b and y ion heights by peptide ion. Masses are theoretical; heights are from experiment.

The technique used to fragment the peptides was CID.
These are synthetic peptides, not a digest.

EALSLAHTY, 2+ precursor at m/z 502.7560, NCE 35
```
182.08 (7%) "y1"
201.09 (8%) "b2"
283.13 (6%) "y2"
314.17 (6%) "b3"
346.17 (3%) "y6²⁺"
401.20 (2%) "b4"
402.72 (20%) "y7²⁺"
420.19 (28%) "y3"
491.22 (100%) "y4"
514.29 (4%) "b5"
585.32 (2%) "b6"
604.31 (66%) "y5"
691.34 (51%) "y6"
722.38 (2%) "b7"
804.43 (11%) "y7"
823.43 (3%) "b8"
```

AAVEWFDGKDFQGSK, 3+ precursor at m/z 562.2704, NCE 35
```
242.15 (3%) "b3"
371.19 (2%) "b4"
433.72 (7%) "y8²⁺"
491.24 (2%) "y9²⁺"
657.81 (17%) "y11²⁺"
681.32 (2%) "y6"
722.33 (27%) "y12²⁺"
771.86 (100%) "y13²⁺"
807.38 (6%) "y14²⁺"
819.37 (1%) "b7"
```

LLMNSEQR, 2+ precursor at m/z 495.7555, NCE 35
```
175.12 (5%) "y1"
227.18 (29%) "b2"
303.18 (7%) "y2"
358.22 (4%) "b3"
382.67 (23%) "y6²⁺"
432.22 (7%) "y3"
439.21 (8%) "y7²⁺"
472.26 (7%) "b4"
519.25 (13%) "y4"
559.29 (2%) "b5"
633.30 (34%) "y5"
688.33 (2%) "b6"
764.34 (100%) "y6"
816.39 (3%) "b7"
877.42 (4%) "y7"
```

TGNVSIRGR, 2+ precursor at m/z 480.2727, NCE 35
```
159.08 (23%) "b2"
175.12 (37%) "y1"
232.14 (53%) "y2"
251.17 (3%) "y4²⁺"
273.12 (100%) "b3"
294.68 (27%) "y5²⁺"
344.22 (100%) "y6²⁺"
372.19 (40%) "b4"
388.24 (17%) "y3"
393.22 (40%) "b8²⁺"
401.24 (57%) "y7²⁺"
429.75 (77%) "y8²⁺"
501.33 (23%) "y4"
572.30 (83%) "b6"
588.36 (73%) "y5"
687.43 (13%) "y6"
728.40 (30%) "b7"
785.43 (40%) "b8"
801.47 (7%) "y7"
```

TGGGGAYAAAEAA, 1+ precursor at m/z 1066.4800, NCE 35
```
432.21 (2%) "y5"
564.24 (1%) "b7"
635.28 (8%) "b8"
706.32 (15%) "b9"
777.35 (19%) "b10"
906.40 (72%) "b11"
977.43 (100%) "b12"
```

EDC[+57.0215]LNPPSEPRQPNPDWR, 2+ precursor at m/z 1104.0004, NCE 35
```
361.20 (42%) "y2"
573.28 (2%) "y4"
583.30 (4%) "y9²⁺"
784.37 (5%) "y6"
788.39 (26%) "y13²⁺"
845.41 (2%) "y14²⁺"
901.95 (2%) "y15²⁺"
912.43 (2%) "y7"
981.97 (100%) "y16²⁺"
1039.48 (13%) "y17²⁺"
1042.41 (8%) "b9"
1068.53 (2%) "y8"
1165.59 (27%) "y9"
1295.57 (3%) "b11"
1423.63 (3%) "b12"
1634.72 (2%) "b14"
1846.80 (71%) "b16"
```